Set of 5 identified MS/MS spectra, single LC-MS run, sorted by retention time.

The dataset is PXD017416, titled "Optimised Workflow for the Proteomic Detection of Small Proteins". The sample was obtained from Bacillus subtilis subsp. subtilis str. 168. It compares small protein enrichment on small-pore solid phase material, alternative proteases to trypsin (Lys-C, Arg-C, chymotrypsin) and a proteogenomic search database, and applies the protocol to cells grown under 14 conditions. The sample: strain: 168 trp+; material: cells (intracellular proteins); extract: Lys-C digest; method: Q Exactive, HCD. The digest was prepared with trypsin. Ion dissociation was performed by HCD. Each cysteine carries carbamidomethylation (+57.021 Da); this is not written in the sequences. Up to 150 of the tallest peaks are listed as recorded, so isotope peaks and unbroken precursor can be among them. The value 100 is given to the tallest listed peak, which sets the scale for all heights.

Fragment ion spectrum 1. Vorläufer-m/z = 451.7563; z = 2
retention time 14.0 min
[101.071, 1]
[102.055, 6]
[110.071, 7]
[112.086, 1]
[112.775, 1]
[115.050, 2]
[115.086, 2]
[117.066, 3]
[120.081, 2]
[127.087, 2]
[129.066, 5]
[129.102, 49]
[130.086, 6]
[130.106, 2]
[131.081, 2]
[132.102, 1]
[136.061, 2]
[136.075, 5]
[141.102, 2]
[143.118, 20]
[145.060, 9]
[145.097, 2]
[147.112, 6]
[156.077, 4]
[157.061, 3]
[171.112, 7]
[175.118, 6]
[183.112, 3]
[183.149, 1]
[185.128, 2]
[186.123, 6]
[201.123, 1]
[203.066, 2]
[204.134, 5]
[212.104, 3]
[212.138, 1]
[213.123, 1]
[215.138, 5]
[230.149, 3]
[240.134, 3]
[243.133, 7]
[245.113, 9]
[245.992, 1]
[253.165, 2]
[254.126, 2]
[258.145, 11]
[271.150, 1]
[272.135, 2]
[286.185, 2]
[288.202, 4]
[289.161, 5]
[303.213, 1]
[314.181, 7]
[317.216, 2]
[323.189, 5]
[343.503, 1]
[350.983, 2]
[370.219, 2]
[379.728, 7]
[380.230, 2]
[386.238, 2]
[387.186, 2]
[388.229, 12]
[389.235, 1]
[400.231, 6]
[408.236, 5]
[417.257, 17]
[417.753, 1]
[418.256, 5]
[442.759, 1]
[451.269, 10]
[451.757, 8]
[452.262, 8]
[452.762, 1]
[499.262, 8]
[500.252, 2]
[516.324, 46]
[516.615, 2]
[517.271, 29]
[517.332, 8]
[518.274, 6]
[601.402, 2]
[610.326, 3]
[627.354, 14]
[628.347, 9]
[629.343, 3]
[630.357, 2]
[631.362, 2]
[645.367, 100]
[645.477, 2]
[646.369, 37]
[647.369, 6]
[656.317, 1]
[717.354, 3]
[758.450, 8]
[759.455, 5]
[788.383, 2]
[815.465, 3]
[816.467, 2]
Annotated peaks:
| m/z | ion |
|---|---|
| 147.112 | y1 |
| 303.213 | y2 |
| 417.257 | y3 |
| 516.324 | y4 |
| 645.367 | y5 |
| 323.189 | y5++ |
| 758.450 | y6 |
| 379.728 | y6++ |
| 815.465 | y7 |
| 408.236 | y7++ |
| 145.060 | b2 |
| 258.145 | b3 |
| 387.186 | b4 |
| 129.102 | y1-H2O |
| 130.086 | y1-NH3 |
| 286.185 | y2-NH3 |
| 400.231 | y3-NH3 |
| 627.354 | y5-H2O |
| 314.181 | y5-H2O++ |
| 240.134 | b3-H2O |
| 117.066 | a2 |
| 230.149 | a3 |
| 451.757 | precursor++ |
| 143.118 | internal-GI-CO |
| 171.112 | internal-GI |
| 215.138 | internal-IE-CO |
| 243.133 | internal-IE |
| 271.150 | internal-NR |
| 370.219 | internal-VNR |
| 499.262 | internal-EVNR |
| 102.055 | immonium E |
| 112.086 | immonium R-NH3 |
| 130.106 | y1-H2O isotope |
| 380.230 | y6++ isotope |
| 452.262 | precursor++ isotope |
| 452.762 | precursor++ 2nd isotope |
| 517.332 | y4 isotope |
| 646.369 | y5 isotope |
| 647.369 | y5 2nd isotope |
| 759.455 | y6 isotope |
| 816.467 | y7 isotope |
Proposed peptide: SGIEVNRK
Estimated confidence: firm, 99%
Modifications: none
Bonds covered: 7 of 7
Measured neutral mass: 901.498 Da

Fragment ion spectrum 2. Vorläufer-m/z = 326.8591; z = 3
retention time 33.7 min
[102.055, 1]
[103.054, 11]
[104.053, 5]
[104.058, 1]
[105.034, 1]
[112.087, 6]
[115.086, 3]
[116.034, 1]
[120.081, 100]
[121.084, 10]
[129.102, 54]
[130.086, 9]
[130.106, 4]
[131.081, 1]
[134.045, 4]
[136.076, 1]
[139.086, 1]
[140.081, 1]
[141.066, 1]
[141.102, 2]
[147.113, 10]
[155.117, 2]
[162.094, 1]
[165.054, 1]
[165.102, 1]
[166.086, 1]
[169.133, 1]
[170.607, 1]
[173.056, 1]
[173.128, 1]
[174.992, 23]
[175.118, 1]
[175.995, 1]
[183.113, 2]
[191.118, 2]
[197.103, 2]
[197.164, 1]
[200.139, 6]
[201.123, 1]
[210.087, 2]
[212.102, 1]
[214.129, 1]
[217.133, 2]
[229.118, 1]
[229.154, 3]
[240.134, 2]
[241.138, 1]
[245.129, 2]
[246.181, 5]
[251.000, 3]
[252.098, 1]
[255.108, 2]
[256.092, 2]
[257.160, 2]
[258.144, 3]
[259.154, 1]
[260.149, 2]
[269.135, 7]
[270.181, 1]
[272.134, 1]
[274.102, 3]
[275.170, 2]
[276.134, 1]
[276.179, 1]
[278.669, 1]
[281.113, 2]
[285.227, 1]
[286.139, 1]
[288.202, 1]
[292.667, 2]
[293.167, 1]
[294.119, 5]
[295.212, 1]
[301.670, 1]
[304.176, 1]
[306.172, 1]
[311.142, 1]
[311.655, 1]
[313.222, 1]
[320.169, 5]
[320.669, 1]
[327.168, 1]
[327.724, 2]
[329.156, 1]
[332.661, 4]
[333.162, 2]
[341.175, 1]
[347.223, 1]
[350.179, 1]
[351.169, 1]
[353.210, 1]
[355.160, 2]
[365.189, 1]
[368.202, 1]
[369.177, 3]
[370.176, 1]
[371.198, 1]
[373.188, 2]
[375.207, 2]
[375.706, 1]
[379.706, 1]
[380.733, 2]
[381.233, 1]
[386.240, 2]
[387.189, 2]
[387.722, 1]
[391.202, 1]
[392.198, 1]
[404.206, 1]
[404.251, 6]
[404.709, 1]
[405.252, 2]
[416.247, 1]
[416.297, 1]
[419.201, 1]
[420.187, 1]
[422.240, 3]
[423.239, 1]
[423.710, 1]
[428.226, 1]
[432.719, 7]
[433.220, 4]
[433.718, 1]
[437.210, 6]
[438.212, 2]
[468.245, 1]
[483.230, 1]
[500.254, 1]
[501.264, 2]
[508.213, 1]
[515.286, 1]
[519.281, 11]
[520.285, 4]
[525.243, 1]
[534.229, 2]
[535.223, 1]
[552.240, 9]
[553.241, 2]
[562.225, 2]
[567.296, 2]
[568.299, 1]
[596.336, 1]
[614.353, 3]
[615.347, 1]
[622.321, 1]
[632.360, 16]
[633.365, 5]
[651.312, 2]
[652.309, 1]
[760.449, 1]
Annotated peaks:
| m/z | ion |
|---|---|
| 147.113 | y1 |
| 246.181 | y2 |
| 347.223 | y3 |
| 404.251 | y4 |
| 519.281 | y5 |
| 632.360 | y6 |
| 760.449 | y7 |
| 380.733 | y7++ |
| 416.247 | y8++ |
| 129.102 | y1-H2O |
| 130.086 | y1-NH3 |
| 229.154 | y2-NH3 |
| 386.240 | y4-H2O |
| 501.264 | y5-H2O |
| 614.353 | y6-H2O |
| 615.347 | y6-NH3 |
| 165.102 | b3-H2O++ |
| 191.118 | a2 |
| 173.056 | internal-DG |
| 173.128 | internal-TV-CO |
| 183.113 | internal-TV-H2O |
| 200.139 | internal-AK |
| 201.123 | internal-TV |
| 229.118 | internal-ID |
| 240.134 | internal-GTV-H2O |
| 256.092 | internal-DGT-H2O |
| 258.144 | internal-GTV |
| 274.102 | internal-DGT |
| 286.139 | internal-IDG |
| 313.222 | internal-AKI |
| 387.189 | internal-IDGT |
| 120.081 | immonium F |
| 121.084 | immonium F isotope |
| 130.106 | y1-H2O isotope |
| 381.233 | y7++ isotope |
| 405.252 | y4 isotope |
| 520.285 | y5 isotope |
| 633.365 | y6 isotope |
Proposed peptide: FAKIDGTVK
Estimated confidence: firm, 99%
Modifications: none
Bonds covered: 8 of 8
Measured neutral mass: 977.555 Da

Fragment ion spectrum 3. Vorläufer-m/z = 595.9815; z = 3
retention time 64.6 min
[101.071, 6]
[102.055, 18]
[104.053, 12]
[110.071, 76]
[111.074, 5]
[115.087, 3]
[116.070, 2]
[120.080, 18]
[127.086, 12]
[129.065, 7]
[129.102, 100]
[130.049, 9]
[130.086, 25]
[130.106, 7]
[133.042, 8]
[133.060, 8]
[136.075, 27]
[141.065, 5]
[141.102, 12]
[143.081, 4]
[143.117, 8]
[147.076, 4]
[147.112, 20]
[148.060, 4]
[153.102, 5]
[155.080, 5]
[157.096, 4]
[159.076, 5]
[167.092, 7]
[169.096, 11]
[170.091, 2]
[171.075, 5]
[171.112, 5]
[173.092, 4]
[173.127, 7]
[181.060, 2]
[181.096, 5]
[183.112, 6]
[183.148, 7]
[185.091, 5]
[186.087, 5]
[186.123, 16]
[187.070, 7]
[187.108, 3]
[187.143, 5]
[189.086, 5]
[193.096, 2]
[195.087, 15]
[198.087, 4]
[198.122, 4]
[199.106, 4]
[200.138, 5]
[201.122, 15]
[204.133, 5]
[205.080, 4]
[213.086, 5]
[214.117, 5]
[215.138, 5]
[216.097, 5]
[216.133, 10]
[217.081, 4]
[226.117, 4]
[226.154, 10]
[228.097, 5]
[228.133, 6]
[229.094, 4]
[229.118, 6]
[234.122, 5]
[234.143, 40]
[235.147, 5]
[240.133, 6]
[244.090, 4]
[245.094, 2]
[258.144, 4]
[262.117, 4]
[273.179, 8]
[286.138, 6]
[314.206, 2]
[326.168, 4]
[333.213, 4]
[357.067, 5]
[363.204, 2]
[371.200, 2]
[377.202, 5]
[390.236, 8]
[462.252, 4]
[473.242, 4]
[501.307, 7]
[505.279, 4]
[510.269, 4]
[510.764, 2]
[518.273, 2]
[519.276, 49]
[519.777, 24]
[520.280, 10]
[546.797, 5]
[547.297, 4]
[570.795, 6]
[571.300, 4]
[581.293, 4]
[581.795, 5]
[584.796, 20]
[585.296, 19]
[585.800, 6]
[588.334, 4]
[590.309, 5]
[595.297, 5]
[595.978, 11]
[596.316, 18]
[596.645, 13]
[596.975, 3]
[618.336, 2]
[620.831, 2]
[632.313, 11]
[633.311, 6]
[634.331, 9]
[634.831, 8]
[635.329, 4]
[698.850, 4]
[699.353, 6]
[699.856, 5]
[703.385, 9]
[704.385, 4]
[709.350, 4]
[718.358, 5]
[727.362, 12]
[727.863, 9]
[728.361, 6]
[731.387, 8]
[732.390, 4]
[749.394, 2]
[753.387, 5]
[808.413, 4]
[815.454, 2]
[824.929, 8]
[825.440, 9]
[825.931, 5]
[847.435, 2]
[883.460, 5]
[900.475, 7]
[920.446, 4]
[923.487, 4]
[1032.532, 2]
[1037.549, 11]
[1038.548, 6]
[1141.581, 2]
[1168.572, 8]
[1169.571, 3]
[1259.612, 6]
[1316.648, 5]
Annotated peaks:
| m/z | ion |
|---|---|
| 147.112 | y1 |
| 234.143 | y2 |
| 333.213 | y3 |
| 390.236 | y4 |
| 519.276 | y5 |
| 618.336 | y6 |
| 920.446 | y9 |
| 824.929 | y16++ |
| 195.087 | b2 |
| 753.387 | b7 |
| 377.202 | b7++ |
| 462.252 | b9++ |
| 1037.549 | b10 |
| 1168.572 | b11 |
| 584.796 | b11++ |
| 634.331 | b12++ |
| 698.850 | b13++ |
| 727.362 | b14++ |
| 129.102 | y1-H2O |
| 130.086 | y1-NH3 |
| 216.133 | y2-H2O |
| 187.108 | y4-NH3++ |
| 510.269 | b10-H2O++ |
| 510.764 | b10-NH3++ |
| 718.358 | b14-H2O++ |
| 167.092 | a2 |
| 590.309 | precursor-NH3+++ |
| 595.978 | precursor+++ |
| 286.138 | internal-VEG |
| 314.206 | internal-SLL |
| 102.055 | immonium E |
| 104.053 | immonium M |
| 110.071 | immonium H |
| 111.074 | immonium H isotope |
| 130.106 | y1-H2O isotope |
| 235.147 | y2 isotope |
| 520.280 | y5 isotope |
| 585.296 | b11++ isotope |
| 585.800 | b11++ 2nd isotope |
| 596.316 | precursor+++ isotope |
| 596.645 | precursor+++ 2nd isotope |
| 596.975 | precursor+++ 3rd isotope |
| 634.831 | b12++ isotope |
| 635.329 | b12++ 2nd isotope |
| 699.353 | b13++ isotope |
| 699.856 | b13++ 2nd isotope |
| 727.863 | b14++ isotope |
| 728.361 | b14++ 2nd isotope |
| 1038.548 | b10 isotope |
| 1169.571 | b11 isotope |
Proposed peptide: HGTTRSLLGNMVEGVSK
Estimated confidence: firm, 99%
Modifications: none
Bonds covered: 12 of 16
Measured neutral mass: 1784.923 Da

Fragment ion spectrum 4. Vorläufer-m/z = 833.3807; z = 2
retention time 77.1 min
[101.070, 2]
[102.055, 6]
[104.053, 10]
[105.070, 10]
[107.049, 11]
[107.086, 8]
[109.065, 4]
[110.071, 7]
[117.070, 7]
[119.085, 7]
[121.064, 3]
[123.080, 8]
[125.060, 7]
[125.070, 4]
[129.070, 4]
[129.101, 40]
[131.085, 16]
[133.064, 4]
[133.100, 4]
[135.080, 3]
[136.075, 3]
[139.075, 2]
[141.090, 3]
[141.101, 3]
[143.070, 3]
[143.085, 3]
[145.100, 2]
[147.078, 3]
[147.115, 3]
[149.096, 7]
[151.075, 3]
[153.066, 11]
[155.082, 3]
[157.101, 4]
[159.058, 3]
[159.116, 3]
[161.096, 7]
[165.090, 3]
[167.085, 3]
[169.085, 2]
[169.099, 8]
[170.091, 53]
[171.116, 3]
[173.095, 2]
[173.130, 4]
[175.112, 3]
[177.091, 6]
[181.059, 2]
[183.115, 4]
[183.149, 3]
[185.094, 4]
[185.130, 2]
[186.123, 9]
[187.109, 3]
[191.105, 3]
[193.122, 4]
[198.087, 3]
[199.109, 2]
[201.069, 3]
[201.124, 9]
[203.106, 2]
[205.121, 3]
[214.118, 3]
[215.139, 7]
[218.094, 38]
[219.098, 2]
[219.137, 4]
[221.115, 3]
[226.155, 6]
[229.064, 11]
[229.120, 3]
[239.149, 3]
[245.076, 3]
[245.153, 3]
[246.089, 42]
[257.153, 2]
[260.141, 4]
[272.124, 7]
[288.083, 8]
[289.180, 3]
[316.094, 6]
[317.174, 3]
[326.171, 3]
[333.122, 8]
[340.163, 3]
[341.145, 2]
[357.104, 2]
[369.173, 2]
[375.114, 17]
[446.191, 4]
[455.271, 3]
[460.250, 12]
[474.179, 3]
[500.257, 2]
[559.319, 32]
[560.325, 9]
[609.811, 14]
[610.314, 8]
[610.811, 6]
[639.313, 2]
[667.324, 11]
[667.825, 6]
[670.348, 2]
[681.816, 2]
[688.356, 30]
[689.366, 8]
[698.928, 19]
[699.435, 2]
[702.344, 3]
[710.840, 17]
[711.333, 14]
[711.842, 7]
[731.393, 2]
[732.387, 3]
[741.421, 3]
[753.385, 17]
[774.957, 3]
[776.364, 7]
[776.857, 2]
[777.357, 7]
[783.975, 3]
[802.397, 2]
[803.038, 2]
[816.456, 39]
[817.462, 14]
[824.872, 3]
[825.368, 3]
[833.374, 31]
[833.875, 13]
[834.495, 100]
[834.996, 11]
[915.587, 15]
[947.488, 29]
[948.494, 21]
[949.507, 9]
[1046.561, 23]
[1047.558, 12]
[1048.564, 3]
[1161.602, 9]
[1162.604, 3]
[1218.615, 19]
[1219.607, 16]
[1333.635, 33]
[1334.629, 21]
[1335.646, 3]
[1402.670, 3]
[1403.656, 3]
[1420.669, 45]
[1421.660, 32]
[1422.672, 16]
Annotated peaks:
| m/z | ion |
|---|---|
| 460.250 | y4 |
| 559.319 | y5 |
| 688.356 | y6 |
| 816.456 | y7 |
| 947.488 | y8 |
| 1046.561 | y9 |
| 1161.602 | y10 |
| 1218.615 | y11 |
| 609.811 | y11++ |
| 1333.635 | y12 |
| 667.324 | y12++ |
| 1420.669 | y13 |
| 710.840 | y13++ |
| 776.364 | y14++ |
| 246.089 | b2 |
| 333.122 | b3 |
| 681.816 | b12++ |
| 670.348 | y6-H2O |
| 1402.670 | y13-H2O |
| 1403.656 | y13-NH3 |
| 229.064 | b2-NH3 |
| 316.094 | b3-NH3 |
| 218.094 | a2 |
| 824.872 | precursor-NH3++ |
| 201.124 | internal-EV-CO |
| 229.120 | internal-EV |
| 260.141 | internal-MK |
| 272.124 | internal-GDV |
| 288.083 | internal-N(+0.98)GD |
| 375.114 | internal-SN(+0.98)GD |
| 102.055 | immonium E |
| 104.053 | immonium M |
| 219.098 | a2 isotope |
| 560.325 | y5 isotope |
| 610.314 | y11++ isotope |
| 610.811 | y11++ 2nd isotope |
| 667.825 | y12++ isotope |
| 817.462 | y7 isotope |
| 825.368 | precursor-NH3++ isotope |
| 948.494 | y8 isotope |
| 1047.558 | y9 isotope |
| 1048.564 | y9 2nd isotope |
| 1162.604 | y10 isotope |
| 1334.629 | y12 isotope |
| 1421.660 | y13 isotope |
| 1422.672 | y13 2nd isotope |
Proposed peptide: NMSN(+0.98)GDVMKEVRVEG
Estimated confidence: firm, 99%
Modifications: deamidation on N4
Bonds covered: 12 of 14
Measured neutral mass: 1664.747 Da

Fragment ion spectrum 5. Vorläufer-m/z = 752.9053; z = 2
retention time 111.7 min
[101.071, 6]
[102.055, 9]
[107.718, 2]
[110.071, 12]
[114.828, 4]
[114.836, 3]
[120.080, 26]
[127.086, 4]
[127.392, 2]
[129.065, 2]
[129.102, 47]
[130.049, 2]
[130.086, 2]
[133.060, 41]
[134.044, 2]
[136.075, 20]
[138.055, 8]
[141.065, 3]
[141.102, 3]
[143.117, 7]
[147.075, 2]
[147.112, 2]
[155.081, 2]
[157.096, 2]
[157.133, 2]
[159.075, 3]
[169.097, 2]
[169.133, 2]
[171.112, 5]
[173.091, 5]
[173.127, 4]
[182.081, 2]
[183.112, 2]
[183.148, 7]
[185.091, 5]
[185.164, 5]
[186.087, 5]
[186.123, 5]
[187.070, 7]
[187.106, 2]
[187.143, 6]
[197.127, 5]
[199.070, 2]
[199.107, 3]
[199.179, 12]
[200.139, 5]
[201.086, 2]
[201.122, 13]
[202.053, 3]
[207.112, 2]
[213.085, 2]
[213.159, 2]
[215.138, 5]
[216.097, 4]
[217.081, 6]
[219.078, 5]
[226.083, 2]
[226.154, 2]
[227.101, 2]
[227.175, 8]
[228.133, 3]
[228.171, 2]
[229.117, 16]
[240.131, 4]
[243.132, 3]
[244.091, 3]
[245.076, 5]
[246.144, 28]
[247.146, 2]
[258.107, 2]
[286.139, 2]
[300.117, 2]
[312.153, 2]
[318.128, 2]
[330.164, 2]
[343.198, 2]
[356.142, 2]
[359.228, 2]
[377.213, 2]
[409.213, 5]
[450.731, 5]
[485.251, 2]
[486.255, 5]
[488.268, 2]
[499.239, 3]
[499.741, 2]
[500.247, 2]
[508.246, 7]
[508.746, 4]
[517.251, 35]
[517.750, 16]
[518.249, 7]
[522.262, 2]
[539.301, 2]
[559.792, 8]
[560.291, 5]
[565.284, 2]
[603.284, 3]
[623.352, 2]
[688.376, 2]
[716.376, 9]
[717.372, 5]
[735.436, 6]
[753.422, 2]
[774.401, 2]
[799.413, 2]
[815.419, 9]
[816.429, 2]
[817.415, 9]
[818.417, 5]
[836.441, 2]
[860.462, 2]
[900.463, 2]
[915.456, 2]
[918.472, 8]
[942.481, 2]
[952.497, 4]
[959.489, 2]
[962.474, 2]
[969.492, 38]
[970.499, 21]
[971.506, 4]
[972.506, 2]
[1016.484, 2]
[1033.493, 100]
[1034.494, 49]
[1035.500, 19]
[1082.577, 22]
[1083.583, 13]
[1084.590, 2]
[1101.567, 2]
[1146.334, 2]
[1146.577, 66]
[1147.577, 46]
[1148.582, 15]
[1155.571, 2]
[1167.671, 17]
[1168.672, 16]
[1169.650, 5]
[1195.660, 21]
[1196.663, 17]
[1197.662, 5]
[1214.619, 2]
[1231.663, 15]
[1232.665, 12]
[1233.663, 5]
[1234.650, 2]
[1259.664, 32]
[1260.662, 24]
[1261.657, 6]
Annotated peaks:
| m/z | ion |
|---|---|
| 133.060 | y1 |
| 246.144 | y2 |
| 359.228 | y3 |
| 688.376 | y6 |
| 219.078 | b2 |
| 488.268 | b4 |
| 603.284 | b5 |
| 716.376 | b6 |
| 817.415 | b7 |
| 409.213 | b7++ |
| 918.472 | b8 |
| 1033.493 | b9 |
| 517.251 | b9++ |
| 1146.577 | b10 |
| 1259.664 | b11 |
| 228.133 | y2-H2O |
| 229.117 | y2-NH3 |
| 155.081 | b2-CH4SO |
| 753.422 | b7-CH4SO |
| 799.413 | b7-H2O |
| 900.463 | b8-H2O |
| 450.731 | b8-H2O++ |
| 969.492 | b9-CH4SO |
| 1016.484 | b9-NH3 |
| 508.246 | b9-H2O++ |
| 1082.577 | b10-CH4SO |
| 565.284 | b10-NH3++ |
| 1195.660 | b11-CH4SO |
| 1231.663 | a11 |
| 187.143 | internal-LT-CO |
| 197.127 | internal-LT-H2O |
| 199.070 | internal-TD-H2O |
| 199.179 | internal-LI-CO |
| 215.138 | internal-LT |
| 217.081 | internal-TD |
| 227.175 | internal-LI |
| 300.117 | internal-TTD-H2O |
| 312.153 | internal-DLT-H2O |
| 318.128 | internal-TTD |
| 330.164 | internal-DLT |
| 247.146 | y2 isotope |
| 508.746 | b9-H2O++ isotope |
| 517.750 | b9++ isotope |
| 518.249 | b9++ 2nd isotope |
| 818.417 | b7 isotope |
| 970.499 | b9-CH4SO isotope |
| 971.506 | b9-CH4SO 2nd isotope |
| 972.506 | b9-CH4SO 3rd isotope |
| 1034.494 | b9 isotope |
| 1035.500 | b9 2nd isotope |
| 1083.583 | b10-CH4SO isotope |
| 1084.590 | b10-CH4SO 2nd isotope |
| 1147.577 | b10 isotope |
| 1148.582 | b10 2nd isotope |
| 1196.663 | b11-CH4SO isotope |
| 1197.662 | b11-CH4SO 2nd isotope |
| 1232.665 | a11 isotope |
| 1233.663 | a11 2nd isotope |
| 1260.662 | b11 isotope |
| 1261.657 | b11 2nd isotope |
Proposed peptide: AM(+15.99)LRDLTTDLIIN
Estimated confidence: firm, 99%
Modifications: oxidation on M2
Bonds covered: 10 of 12
Measured neutral mass: 1503.796 Da